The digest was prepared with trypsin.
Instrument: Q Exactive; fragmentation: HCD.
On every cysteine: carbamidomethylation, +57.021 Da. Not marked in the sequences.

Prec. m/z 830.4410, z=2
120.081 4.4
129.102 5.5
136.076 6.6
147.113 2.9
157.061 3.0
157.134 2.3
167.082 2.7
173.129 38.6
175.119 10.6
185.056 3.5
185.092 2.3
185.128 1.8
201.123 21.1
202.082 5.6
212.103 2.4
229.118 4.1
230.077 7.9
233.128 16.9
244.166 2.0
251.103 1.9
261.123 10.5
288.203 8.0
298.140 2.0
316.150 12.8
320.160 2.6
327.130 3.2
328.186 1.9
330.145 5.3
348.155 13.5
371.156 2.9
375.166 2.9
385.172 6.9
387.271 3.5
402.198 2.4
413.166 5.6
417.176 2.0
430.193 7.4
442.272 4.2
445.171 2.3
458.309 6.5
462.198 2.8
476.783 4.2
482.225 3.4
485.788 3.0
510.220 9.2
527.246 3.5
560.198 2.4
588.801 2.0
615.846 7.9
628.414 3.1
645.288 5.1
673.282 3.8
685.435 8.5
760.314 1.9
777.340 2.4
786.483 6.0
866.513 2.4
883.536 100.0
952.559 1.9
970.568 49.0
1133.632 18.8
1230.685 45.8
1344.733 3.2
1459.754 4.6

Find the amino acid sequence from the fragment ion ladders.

The precursor m/z of 830.4410 at charge 2+ translates to a neutral mass of 1658.867 Da.

With water plus a proton (19.018) as the starting point, the y ladder from the C-terminus reads:
y1 175.119: +156.101 = R
y2 288.203: +113.084 = L/I
y3 387.271: +99.068 = V
y4 458.309: +71.038 = A
y6 628.414: +170.105 = possibly A + V, or G + L/I
y7 685.435: +57.021 = G
y8 786.483: +101.048 = T
y9 883.536: +97.053 = P
y10 970.568: +87.032 = S
y11 1133.632: +163.064 = Y
y12 1230.685: +97.053 = P
y13 1344.733: +114.048 = N
y14 1459.754: +115.021 = D
From the end of the y ladder to the whole peptide (MH+): 200.12 = possibly L/I + S, or T + V

b ladder, starting at 1.007 for a proton, read from the N-terminus:
b2 201.123: +200.116 = possibly L/I + S, or T + V
b3 316.150: +115.027 = D
b4 430.193: +114.043 = N
b5 527.246: +97.053 = P
b7 777.340: +250.094 = possibly S + Y

These singly charged ions give only part of the sequence: {200.116}DNPYSPTG{170.105}AVLR. I and L are not distinguished.

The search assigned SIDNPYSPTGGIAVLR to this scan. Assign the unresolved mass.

The gap of 200.116 is SI, calculated 200.116.
The gap of 170.105 is GI, calculated 170.106.
The whole peptide comes to 1658.863 Da, against 1658.867 measured.

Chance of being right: 0.99
Fragment ions:
  175.119 y(1)
  288.203 y(2)
  387.271 y(3)
  458.309 y(4)
  628.414 y(6)
  685.435 y(7)
  786.483 y(8)
  883.536 y(9)
  442.272 y(9)^2
  970.568 y(10)
  485.788 y(10)^2
  1133.632 y(11)
  1230.685 y(12)
  615.846 y(12)^2
  1344.733 y(13)
  1459.754 y(14)
  201.123 b(2)
  316.150 b(3)
  430.193 b(4)
  527.246 b(5)
  777.340 b(7)
  866.513 y(9)-17
  952.559 y(10)-18
  476.783 y(10)-18^2
  298.140 b(3)-18
  413.166 b(4)-17
  510.220 b(5)-17
  673.282 b(6)-17
  760.314 b(7)-17
  173.129 a(2)
  402.198 a(4)
  157.134 IA-28 internal
  167.082 SP-18 internal
  185.092 SP internal
  185.128 IA internal
  202.082 DN-28 internal
  212.103 NP internal
  229.118 ID internal
  230.077 DN internal
  233.128 PY-28 internal
  251.103 YS internal
  261.123 PY internal
  327.130 DNP internal
  330.145 PYS-18 internal
  348.155 PYS internal
  375.166 NPY internal
  462.198 NPYS internal
  136.076 imm Y